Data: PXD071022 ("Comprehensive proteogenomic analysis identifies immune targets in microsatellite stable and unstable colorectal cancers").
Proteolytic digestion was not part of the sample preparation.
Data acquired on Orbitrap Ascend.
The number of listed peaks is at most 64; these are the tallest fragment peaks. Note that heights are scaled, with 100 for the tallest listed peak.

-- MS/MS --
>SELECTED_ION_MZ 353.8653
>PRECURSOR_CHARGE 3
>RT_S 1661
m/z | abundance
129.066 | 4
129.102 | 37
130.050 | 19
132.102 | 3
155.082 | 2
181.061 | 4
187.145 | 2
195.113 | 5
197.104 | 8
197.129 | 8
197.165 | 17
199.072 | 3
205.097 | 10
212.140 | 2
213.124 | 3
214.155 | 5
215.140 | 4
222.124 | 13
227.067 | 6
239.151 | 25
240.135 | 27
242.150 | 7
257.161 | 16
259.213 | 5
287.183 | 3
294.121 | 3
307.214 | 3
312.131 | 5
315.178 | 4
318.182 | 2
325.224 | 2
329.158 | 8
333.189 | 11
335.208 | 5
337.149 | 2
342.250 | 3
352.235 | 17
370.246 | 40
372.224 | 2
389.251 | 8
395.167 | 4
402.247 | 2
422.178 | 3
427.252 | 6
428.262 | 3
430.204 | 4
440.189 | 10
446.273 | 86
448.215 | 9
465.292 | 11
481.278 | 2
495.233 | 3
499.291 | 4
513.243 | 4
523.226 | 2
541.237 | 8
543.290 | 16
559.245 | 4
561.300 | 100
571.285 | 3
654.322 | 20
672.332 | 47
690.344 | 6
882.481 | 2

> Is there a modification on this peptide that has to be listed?
No modification to report.

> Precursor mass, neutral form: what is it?
1058.574 Da. Working: subtract the proton mass 1.00728 from the m/z, then multiply by 3.

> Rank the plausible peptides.
KQLEDGRTL
Confidence in the match: 99%
Close rivals: n/a

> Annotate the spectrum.
* 132.102 = y1
* 389.251 = y3
* 446.273 = y4
* 561.300 = y5
* 690.344 = y6
* 257.161 = b2
* 370.246 = b3
* 499.291 = b4
* 215.140 = y2-H2O
* 372.224 = y3-NH3
* 428.262 = y4-H2O
* 543.290 = y5-H2O
* 672.332 = y6-H2O
* 239.151 = b2-H2O
* 240.135 = b2-NH3
* 352.235 = b3-H2O
* 481.278 = b4-H2O
* 342.250 = a3
* 214.155 = int QL-CO
* 242.150 = int QL
* 315.178 = int GRT
* 329.158 = int DGR
* 430.204 = int DGRT

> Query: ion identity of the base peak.
The ion y5 gives the peak at m/z 561.300; it corresponds to the last 5 residues (DGRTL), charge 1+.

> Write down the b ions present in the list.
b2, b3 and b4.

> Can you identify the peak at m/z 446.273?
Assignment for m/z 446.273: y4, i.e. the last 4 residues (GRTL), charge 1+.